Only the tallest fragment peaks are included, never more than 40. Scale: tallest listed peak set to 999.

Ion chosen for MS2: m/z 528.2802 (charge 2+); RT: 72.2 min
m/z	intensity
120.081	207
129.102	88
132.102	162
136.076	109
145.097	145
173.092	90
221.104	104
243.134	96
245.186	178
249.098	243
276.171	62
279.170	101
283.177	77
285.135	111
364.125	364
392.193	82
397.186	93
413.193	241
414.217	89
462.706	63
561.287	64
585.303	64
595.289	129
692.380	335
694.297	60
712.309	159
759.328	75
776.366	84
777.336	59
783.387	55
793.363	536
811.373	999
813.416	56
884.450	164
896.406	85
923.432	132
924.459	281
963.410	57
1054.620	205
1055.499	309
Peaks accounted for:
* 132.102 = y1
* 245.186 = y2
* 285.135 = b2
* 413.193 = b3
* 712.309 = b6
* 811.373 = b7
* 924.459 = b8
* 694.297 = b6-H2O
* 793.363 = b7-H2O
* 397.186 = b7-H2O++
* 120.081 = imm. F
Best hit: FHQPDSVIL
How sure: near certain, 99%
Could also be: none found
Monoisotopic mass: 1054.5447 Da
Error: +1.0 ppm
Intensity explained: 46%
Backbone bonds with an ion: 5 of 8
Observed mass: 1054.546 Da

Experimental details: Derived from Homo sapiens. Recorded for this sample: material: primary tumor tissue (colon); clinical group: colorectal adenocarcinoma; extract: HLA class I peptides (W6/32 immunoprecipitation). Data were acquired on peptides that had not been treated with a protease. The peptides were measured on Orbitrap Ascend.